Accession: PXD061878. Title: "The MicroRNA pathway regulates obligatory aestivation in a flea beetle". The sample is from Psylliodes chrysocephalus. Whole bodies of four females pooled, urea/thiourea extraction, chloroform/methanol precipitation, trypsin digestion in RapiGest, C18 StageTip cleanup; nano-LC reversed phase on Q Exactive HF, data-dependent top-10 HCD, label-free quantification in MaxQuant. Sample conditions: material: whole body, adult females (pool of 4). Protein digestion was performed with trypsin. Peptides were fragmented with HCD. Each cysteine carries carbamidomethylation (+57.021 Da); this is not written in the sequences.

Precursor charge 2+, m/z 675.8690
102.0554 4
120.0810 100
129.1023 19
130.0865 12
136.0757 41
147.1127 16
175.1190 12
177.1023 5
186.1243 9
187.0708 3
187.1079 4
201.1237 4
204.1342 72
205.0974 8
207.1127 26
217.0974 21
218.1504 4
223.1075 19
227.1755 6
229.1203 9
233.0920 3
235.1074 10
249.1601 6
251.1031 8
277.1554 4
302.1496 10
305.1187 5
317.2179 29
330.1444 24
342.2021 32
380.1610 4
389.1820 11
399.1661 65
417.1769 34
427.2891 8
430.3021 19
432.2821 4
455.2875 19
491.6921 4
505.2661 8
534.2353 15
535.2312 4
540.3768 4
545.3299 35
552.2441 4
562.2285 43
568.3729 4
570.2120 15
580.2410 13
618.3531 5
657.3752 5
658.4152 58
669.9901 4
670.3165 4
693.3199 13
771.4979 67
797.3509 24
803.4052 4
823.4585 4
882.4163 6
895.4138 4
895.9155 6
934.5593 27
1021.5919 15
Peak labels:
147.1127 y1 +K
204.1342 y2 +G
317.2179 y3 +I
430.3021 y4 +L
545.3299 y5 +D
658.4152 y6 +L
771.4979 y7 +L
934.5593 y8 +Y
1021.5919 y9 +S
330.1444 b3 +(pyro)-QAF
417.1769 b4 +S
580.2410 b5 +Y
693.3199 b6 +L
129.1023 y1-H2O
130.0865 y1-NH3
186.1243 y2-H2O
187.1079 y2-NH3
399.1661 b4-H2O
562.2285 b5-H2O
302.1496 a3
389.1820 a4
552.2441 a5
201.1237 LD-CO internal
207.1127 FS-CO internal
217.0974 FS-H2O internal
223.1075 SY-CO internal
227.1755 LL internal
229.1203 LD internal
233.0920 SY-H2O internal
235.1074 FS internal
249.1601 YL-CO internal
251.1031 SY internal
277.1554 YL internal
342.2021 LLD internal
455.2875 LLDL internal
505.2661 YLLD internal
120.0810 Imm-F
136.0757 Imm-Y
Peptide call: (pyro)-QAFSYLLDLIGK
Estimated probability: 99%
Not ruled out: nothing close
Elemental formula: C65H99N13O18; Backbone bonds with an ion: 9 of 11; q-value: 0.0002; Source protein: Hypoxia up-regulated protein 1 (PSYICH_LOCUS4985, A0A9P0CK86); Position in protein: 85-96; Species: Psylliodes chrysocephalus; Neutral mass: 1349.723 Da